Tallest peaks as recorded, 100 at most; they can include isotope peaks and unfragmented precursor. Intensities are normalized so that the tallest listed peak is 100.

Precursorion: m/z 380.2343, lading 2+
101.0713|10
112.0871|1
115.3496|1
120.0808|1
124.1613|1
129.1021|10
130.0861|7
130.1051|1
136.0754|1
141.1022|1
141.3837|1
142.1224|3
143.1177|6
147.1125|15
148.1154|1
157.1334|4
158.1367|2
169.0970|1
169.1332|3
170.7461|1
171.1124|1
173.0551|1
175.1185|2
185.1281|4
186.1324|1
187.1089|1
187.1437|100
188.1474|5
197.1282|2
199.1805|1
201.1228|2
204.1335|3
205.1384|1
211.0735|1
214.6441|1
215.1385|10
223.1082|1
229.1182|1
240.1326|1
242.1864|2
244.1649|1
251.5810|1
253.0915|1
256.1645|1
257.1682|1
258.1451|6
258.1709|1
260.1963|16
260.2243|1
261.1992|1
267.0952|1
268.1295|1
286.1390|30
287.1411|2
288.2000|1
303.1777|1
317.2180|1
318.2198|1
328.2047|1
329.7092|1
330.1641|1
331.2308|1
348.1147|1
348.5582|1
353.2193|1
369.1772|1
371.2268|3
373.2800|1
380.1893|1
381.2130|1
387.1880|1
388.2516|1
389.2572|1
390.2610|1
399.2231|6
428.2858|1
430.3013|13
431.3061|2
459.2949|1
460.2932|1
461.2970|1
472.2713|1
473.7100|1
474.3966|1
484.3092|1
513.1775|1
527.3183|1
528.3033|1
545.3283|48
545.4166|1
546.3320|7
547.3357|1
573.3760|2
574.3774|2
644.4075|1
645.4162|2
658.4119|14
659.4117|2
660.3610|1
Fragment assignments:
y1 147.11
y2 260.20
y3 373.28
y4 430.30
y5 545.33
y6 658.41
y6++ 329.71
b2 215.14
b3 330.16
b4 387.19
y1-H2O 129.10
y1-NH3 130.09
y2-H2O 242.19
y5-H2O 527.32
y5-NH3 528.30
b2-H2O 197.13
b4-H2O 369.18
a2 187.14
precursor-H2O++ 371.23
GL-CO internal 143.12
GL internal 171.11
DG internal 173.06
LD-CO internal 201.12
LD internal 229.12
LDG internal 286.14
LDGL internal 399.22
y1-H2O iso1 130.11
y1 iso1 148.12
a2 iso1 188.15
y2 iso1 261.20
LDG internal iso1 287.14
y4 iso1 431.31
y5 iso1 546.33
y5 iso2 547.34
y6 iso1 659.41
Top hit: TLDGLIK (confidence 99%)
Modified residues: none; Elemental formula: C34H62N8O11; Calculated monoisotopic mass: 758.4538 Da; Observed mass: 758.454 Da; Residues the ladder does not order: none

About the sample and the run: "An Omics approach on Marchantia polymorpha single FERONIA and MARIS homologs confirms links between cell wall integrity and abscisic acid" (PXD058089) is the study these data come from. The analysed material came from Marchantia polymorpha. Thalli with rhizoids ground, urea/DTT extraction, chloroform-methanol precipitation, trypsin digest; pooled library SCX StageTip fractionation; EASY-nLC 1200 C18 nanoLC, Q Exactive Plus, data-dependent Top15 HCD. Recorded for this sample: run type: fraction series; material: thallus with rhizoids; pooled conditions: Tak-1, Tak-2, Mpfer-1, Mpmri-1; extract: strong cation exchange fractionation; fraction: SCX fraction 5. Cleaved with trypsin. Acquisition: HCD on Q Exactive Plus.